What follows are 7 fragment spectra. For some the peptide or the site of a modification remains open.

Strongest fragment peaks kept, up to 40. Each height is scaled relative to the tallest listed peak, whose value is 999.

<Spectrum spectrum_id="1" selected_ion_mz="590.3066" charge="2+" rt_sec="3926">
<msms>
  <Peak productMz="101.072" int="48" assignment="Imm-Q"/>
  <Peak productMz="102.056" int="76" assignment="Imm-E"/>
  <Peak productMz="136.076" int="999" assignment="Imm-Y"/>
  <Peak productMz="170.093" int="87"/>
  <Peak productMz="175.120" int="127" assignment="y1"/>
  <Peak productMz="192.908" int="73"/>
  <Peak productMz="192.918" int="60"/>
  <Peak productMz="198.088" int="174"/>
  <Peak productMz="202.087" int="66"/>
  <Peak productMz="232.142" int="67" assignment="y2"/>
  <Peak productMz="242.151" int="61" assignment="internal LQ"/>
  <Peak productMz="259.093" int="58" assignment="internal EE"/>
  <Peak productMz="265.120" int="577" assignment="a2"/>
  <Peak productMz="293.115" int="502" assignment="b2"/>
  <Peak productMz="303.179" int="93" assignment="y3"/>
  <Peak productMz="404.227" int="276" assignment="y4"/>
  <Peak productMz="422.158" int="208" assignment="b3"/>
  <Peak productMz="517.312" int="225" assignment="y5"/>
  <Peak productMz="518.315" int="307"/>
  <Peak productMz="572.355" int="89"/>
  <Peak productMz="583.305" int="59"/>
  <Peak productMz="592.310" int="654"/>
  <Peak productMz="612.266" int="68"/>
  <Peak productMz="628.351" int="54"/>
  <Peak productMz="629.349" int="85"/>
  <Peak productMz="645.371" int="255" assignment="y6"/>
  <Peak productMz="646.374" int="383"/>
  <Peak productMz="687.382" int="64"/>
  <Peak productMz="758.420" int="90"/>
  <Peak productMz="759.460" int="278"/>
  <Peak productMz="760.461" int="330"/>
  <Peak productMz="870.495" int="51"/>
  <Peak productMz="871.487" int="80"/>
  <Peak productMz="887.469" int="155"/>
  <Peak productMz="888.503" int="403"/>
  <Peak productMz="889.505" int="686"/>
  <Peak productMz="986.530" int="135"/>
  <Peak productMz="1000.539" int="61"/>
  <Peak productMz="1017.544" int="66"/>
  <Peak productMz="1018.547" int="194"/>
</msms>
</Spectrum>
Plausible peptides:
- YEELQITAGR (0.70)
- YQ(deam)ELQITAGR (0.20)

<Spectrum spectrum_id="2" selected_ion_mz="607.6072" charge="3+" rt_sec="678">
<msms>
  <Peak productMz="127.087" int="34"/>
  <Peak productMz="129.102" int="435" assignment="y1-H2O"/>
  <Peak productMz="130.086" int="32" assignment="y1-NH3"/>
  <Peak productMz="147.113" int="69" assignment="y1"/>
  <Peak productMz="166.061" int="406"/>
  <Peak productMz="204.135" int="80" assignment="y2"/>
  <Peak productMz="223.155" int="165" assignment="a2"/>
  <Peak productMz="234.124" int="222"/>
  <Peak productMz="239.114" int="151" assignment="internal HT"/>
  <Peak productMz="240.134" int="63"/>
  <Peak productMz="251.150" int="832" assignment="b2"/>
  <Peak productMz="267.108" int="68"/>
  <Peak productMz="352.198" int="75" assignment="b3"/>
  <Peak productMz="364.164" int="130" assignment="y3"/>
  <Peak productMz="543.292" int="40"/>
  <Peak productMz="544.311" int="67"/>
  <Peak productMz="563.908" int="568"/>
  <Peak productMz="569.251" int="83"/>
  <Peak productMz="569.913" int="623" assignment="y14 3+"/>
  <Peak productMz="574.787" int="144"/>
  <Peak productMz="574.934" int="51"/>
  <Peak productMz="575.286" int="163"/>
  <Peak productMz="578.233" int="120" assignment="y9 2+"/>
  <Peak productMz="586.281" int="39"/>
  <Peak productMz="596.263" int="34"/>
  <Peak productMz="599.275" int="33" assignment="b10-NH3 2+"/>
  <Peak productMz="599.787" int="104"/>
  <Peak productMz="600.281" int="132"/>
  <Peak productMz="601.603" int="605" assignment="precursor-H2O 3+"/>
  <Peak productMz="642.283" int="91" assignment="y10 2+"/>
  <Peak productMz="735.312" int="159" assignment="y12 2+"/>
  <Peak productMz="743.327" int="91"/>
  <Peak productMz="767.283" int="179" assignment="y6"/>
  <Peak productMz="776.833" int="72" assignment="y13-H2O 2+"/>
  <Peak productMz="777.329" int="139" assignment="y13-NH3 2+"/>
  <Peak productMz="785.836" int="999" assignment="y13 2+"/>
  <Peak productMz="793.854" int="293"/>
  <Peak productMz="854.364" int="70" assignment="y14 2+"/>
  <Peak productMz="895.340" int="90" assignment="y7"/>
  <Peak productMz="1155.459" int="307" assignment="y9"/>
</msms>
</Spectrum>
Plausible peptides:
- IHTGEKPYQC(cam)NEC(cam)GK (0.80)
- LHTGEKPYQC(cam)NEC(cam)GK (0.20)
The sequence fits with Ile and with Leu.

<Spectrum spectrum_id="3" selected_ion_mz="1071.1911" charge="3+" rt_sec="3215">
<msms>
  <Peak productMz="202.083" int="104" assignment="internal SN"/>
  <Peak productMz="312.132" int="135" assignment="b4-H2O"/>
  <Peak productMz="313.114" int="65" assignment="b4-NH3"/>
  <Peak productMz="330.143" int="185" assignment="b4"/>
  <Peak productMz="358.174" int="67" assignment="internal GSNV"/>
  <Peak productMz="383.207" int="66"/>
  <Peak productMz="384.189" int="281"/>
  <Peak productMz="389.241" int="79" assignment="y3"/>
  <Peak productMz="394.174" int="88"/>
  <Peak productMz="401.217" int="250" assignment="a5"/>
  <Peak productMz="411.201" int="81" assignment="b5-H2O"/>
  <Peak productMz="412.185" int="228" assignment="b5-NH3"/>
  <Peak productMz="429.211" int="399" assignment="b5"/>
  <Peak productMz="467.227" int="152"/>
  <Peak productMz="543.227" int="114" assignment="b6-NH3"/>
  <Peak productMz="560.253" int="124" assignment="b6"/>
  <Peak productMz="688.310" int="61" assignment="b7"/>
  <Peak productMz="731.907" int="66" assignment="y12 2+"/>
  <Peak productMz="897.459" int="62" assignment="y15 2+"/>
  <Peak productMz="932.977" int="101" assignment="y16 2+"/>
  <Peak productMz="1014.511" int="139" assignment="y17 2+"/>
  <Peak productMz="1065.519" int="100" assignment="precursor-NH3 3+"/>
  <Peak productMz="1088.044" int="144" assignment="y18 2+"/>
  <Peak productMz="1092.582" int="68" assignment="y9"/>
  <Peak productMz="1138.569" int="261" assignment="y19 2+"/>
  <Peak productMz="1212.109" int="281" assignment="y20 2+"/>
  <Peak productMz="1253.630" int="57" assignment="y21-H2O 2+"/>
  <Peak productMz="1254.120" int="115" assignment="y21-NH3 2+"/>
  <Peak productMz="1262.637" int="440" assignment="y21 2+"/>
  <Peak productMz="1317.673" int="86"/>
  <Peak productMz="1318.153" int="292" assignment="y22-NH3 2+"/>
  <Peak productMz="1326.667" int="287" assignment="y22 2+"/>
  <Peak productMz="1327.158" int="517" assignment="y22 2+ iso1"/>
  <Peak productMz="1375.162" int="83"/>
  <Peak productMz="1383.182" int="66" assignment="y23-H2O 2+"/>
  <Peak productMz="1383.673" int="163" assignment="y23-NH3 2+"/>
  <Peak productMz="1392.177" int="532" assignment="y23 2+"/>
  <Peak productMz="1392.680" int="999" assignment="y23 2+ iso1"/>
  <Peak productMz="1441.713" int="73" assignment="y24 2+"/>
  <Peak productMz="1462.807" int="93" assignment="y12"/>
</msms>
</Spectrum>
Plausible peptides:
- AGSNVMQTFTFYASEDKLENRGNYVLEK (0.99)

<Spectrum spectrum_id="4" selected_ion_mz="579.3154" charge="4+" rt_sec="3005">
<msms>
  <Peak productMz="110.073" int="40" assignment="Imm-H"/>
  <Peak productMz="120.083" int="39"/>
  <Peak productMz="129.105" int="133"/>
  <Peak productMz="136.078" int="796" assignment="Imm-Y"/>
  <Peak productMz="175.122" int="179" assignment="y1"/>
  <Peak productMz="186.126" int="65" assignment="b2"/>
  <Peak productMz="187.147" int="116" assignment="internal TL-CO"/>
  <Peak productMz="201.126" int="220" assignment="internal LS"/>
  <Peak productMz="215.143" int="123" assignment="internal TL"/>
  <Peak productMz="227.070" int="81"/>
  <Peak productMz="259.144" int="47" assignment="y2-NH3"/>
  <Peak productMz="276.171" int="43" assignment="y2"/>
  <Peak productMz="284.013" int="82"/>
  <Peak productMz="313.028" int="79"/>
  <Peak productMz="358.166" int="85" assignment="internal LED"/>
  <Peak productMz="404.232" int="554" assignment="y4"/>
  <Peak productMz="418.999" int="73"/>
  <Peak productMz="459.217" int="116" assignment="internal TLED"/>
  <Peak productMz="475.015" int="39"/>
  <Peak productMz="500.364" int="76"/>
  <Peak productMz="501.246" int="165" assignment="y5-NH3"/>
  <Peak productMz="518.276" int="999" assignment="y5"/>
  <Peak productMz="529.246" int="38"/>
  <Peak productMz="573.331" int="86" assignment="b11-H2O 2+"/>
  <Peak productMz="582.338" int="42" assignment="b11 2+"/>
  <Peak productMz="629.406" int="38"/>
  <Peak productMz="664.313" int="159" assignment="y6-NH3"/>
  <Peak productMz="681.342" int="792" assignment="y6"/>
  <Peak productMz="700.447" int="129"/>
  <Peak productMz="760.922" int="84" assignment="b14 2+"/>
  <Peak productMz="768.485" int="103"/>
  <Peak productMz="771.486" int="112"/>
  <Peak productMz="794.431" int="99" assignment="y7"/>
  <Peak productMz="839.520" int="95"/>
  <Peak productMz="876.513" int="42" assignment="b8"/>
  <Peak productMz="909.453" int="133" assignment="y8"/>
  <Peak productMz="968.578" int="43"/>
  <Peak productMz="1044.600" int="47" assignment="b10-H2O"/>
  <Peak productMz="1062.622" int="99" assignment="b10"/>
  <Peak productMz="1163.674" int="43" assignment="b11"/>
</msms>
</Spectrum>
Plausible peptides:
- GKNVVHQLSVTLEDLYNGATR (0.90)

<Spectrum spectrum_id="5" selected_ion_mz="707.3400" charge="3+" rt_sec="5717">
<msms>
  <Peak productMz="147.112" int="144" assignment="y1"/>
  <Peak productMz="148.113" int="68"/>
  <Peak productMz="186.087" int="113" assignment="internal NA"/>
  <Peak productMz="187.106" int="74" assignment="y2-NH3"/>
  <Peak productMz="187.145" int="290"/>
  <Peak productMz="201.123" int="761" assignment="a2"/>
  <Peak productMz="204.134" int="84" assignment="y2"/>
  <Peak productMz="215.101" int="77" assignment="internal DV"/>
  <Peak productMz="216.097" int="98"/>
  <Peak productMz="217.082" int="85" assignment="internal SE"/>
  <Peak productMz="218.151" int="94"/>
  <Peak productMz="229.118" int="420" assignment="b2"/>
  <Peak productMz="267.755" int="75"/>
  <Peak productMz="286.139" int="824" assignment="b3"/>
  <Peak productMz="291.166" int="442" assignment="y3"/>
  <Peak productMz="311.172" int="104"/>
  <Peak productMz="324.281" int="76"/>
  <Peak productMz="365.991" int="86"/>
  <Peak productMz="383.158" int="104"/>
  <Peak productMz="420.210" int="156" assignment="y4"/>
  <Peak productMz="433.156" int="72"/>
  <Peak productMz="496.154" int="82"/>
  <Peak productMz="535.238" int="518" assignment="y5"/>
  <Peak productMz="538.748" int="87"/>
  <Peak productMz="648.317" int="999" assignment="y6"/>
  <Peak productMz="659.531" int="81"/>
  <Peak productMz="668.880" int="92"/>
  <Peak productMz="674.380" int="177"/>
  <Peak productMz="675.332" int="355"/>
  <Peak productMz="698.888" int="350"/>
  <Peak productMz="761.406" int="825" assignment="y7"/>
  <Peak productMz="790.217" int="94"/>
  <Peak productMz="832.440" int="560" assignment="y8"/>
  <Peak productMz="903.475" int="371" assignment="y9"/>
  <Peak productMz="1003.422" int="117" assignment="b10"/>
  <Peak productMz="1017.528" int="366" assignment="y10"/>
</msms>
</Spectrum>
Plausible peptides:
- DLGLSESGEDVNAAILDESGK via the M+1 peak (0.90)

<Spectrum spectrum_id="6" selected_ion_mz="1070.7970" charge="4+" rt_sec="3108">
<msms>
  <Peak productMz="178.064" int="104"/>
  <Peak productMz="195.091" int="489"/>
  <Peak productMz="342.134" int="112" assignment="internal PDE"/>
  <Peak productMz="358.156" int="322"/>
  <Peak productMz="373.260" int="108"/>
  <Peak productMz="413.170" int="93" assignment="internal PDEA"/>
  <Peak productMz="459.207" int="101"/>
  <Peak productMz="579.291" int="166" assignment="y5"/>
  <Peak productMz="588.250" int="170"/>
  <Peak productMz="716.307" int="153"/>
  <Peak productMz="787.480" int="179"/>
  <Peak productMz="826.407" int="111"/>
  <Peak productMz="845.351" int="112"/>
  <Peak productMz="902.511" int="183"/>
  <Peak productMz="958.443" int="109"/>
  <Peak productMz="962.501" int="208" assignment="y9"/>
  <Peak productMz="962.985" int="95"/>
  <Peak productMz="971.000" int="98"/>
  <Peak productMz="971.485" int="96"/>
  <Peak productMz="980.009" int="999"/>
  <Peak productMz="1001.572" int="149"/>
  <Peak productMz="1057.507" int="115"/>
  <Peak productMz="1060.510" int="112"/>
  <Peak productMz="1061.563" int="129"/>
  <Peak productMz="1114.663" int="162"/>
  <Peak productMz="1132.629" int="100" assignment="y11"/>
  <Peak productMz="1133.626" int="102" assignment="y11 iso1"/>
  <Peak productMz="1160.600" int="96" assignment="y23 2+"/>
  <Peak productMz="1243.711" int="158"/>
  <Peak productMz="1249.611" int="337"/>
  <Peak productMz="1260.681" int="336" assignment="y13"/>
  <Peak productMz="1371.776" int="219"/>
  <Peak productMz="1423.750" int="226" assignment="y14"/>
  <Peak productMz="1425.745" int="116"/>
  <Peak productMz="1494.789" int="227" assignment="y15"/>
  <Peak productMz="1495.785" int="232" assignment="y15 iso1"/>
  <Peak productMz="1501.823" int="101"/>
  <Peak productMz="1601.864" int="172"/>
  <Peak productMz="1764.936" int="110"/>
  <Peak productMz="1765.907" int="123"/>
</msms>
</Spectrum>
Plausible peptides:
- VQRLLQDYFNGRDLNKSINPDEAVAYGAAVQAAILM(ox)GDK (0.60)
- anything else (0.40)

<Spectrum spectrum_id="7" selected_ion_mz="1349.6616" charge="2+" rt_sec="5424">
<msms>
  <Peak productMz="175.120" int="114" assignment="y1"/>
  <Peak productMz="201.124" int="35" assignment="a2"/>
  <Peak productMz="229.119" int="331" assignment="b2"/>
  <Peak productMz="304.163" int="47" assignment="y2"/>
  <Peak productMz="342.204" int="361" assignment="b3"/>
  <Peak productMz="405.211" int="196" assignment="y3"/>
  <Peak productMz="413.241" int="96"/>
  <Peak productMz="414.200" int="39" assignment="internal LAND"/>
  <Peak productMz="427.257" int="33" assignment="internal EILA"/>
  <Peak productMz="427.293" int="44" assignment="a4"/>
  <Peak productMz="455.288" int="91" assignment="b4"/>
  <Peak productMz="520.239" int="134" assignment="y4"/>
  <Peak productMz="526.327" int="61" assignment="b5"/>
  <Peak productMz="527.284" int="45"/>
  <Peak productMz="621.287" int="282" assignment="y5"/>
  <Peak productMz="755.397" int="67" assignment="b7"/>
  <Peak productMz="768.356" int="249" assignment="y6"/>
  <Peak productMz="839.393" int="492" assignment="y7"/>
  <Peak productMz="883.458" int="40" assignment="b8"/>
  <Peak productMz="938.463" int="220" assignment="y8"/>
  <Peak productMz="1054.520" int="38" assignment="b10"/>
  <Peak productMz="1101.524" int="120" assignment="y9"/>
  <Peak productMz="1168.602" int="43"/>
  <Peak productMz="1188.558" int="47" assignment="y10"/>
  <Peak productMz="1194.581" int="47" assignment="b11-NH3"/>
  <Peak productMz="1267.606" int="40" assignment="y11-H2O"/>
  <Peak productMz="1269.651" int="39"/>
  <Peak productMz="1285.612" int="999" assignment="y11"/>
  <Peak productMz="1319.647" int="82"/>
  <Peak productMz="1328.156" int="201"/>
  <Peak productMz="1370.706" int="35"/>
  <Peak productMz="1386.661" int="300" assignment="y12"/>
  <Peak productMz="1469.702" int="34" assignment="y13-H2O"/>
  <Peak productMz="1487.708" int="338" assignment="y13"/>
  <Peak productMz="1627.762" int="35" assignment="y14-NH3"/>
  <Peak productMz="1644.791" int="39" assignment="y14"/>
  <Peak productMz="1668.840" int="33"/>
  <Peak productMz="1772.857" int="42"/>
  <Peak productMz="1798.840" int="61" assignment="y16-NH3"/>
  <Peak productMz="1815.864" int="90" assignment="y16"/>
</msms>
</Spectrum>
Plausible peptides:
- VEILANDQGNR(cit)TTPSYVAFTDTER (0.99)

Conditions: The biological source of the sample is Homo sapiens. Proteolysis: trypsin. Ions fragmented via HCD.